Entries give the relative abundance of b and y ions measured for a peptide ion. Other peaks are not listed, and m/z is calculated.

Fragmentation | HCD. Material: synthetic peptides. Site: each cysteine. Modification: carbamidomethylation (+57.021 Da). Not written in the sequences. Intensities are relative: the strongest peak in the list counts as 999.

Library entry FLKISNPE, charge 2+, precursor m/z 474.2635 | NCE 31
<pre>
148.0604,19 <y_1>
245.1132,999 <y_2>
261.1598,49 <b_2>
352.2105,10 <b_6²⁺>
359.1561,12 <y_3>
389.2547,42 <b_3>
400.7369,4 <b_7²⁺>
446.1881,3 <y_4>
502.3388,118 <b_4>
589.3708,69 <b_5>
687.3672,141 <y_6>
703.4138,308 <b_6>
800.4512,29 <y_7>
</pre>

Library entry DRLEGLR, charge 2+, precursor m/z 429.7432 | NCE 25
<pre>
175.1190,127 <y_1>
272.1353,32 <b_2>
286.1454,1 <b_5²⁺>
288.2030,3 <y_2>
294.1792,1 <y_5²⁺>
345.2245,92 <y_3>
372.2298,999 <y_6²⁺>
385.2194,7 <b_3>
474.2671,44 <y_4>
514.2620,59 <b_4>
571.2834,28 <b_5>
587.3511,79 <y_5>
684.3675,72 <b_6>
</pre>

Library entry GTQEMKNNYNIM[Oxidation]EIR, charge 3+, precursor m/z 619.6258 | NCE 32
<pre>
159.0764,372 <b_2>
175.1190,538 <y_1>
287.1350,67 <b_3>
288.2030,546 <y_2>
416.1776,118 <b_4>
417.2456,347 <y_3>
452.2031,70 <b_8²⁺>
533.7347,78 <b_9²⁺>
547.2181,101 <b_5>
564.2810,999 <y_4>
655.8297,232 <y_10²⁺>
677.3651,593 <y_5>
721.3500,211 <y_11²⁺>
785.8713,173 <y_12²⁺>
789.3560,87 <b_7>
791.4080,749 <y_6>
841.8793,205 <b_14²⁺>
849.9005,139 <y_13²⁺>
903.3989,343 <b_8>
954.4713,89 <y_7>
1066.4623,83 <b_9>
1068.5143,88 <y_8>
1180.5051,67 <b_10>
1182.5571,176 <y_9>
</pre>

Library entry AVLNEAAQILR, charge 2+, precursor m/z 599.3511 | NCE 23
<pre>
171.1128,405 <b_2>
175.1190,171 <y_1>
284.1969,246 <b_3>
288.2030,180 <y_2>
398.2398,106 <b_4>
401.2871,144 <y_3>
457.7563,107 <y_8²⁺>
514.2984,999 <y_9²⁺>
527.2824,210 <b_5>
529.3456,223 <y_4>
563.8326,58 <y_10²⁺>
598.3195,97 <b_6>
600.3828,447 <y_5>
669.3566,57 <b_7>
671.4199,636 <y_6>
797.4152,62 <b_8>
800.4625,387 <y_7>
910.4993,82 <b_9>
914.5054,700 <y_8>
1023.5833,74 <b_10>
1027.5895,421 <y_9>
</pre>